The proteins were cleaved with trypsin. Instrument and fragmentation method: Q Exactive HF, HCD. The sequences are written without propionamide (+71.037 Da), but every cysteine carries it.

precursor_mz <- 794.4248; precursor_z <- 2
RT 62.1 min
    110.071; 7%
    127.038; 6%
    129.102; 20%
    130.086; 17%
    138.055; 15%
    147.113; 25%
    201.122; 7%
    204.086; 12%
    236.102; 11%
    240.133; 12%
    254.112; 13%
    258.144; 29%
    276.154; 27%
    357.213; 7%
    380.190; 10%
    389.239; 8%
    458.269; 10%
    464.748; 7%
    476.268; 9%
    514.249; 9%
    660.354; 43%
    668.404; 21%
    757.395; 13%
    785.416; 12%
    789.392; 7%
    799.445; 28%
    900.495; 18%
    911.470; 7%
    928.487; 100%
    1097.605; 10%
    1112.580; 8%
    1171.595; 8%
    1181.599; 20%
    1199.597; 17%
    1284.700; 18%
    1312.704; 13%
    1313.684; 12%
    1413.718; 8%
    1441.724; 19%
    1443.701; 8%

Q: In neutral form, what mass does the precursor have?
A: 1586.835 Da, from (m/z − 1.00728) × 2.

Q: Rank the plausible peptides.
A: RITSPLMEPSSIEK
Confidence: firm

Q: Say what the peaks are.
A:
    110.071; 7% unknown
    127.038; 6% unknown
    129.102; 20% y1-H2O
    130.086; 17% y1-NH3
    138.055; 15% unknown
    147.113; 25% y1
    201.122; 7% internal-SI
    204.086; 12% unknown
    236.102; 11% unknown
    240.133; 12% unknown
    254.112; 13% unknown
    258.144; 29% y2-H2O
    276.154; 27% y2
    357.213; 7% unknown
    380.190; 10% unknown
    389.239; 8% y3
    458.269; 10% b4
    464.748; 7% b8^2
    476.268; 9% y4
    514.249; 9% internal-PSSIE
    660.354; 43% y6
    668.404; 21% b6
    757.395; 13% unknown
    785.416; 12% p-H2O^2
    789.392; 7% y7
    799.445; 28% b7
    900.495; 18% a8
    911.470; 7% b8-NH3
    928.487; 100% b8
    1097.605; 10% unknown
    1112.580; 8% b10
    1171.595; 8% unknown
    1181.599; 20% b11-H2O
    1199.597; 17% b11
    1284.700; 18% unknown
    1312.704; 13% b12
    1313.684; 12% unknown
    1413.718; 8% y13-H2O
    1441.724; 19% b13
    1443.701; 8% unknown